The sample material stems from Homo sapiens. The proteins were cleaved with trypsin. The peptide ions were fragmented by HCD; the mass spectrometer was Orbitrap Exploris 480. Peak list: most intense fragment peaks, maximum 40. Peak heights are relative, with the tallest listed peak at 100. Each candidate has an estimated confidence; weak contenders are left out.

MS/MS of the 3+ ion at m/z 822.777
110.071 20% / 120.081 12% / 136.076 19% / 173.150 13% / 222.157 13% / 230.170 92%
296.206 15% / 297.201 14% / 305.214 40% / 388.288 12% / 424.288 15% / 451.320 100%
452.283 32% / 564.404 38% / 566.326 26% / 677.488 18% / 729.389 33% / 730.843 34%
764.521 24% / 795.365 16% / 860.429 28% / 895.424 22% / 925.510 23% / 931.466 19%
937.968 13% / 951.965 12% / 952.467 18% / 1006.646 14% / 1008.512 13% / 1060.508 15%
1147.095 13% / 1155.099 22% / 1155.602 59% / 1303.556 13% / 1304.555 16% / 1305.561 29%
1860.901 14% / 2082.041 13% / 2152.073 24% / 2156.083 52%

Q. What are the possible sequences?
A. [TMTpro]-FNYMAEREDELSLIK[TMTpro] 0.99

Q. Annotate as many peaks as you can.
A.
y1: 451.320
y2: 564.404
y3: 677.488
y4: 764.521
y6: 1006.646
b1: 452.283
b2: 566.326
b3: 729.389
b4: 860.429
b5: 931.466
b6: 1060.508
b9^2: 730.843
b10^2: 795.365
b12^2: 895.424
b13^2: 951.965
b14^2: 1008.512
a1: 424.288
immonium F: 120.081
immonium Y: 136.076
tag ion: 305.214
b13^2 iso1: 952.467

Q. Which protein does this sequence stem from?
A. SH2/SH3 adapter protein NCK1 (NCK1, P16333), residues 115 to 129.

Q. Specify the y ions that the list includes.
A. y1, y2, y3, y4 and y6.

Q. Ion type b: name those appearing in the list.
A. b1, b2, b3, b4, b5, b6, b9, b10, b12, b13 and b14.

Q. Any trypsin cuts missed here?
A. Yes, 1: after R7.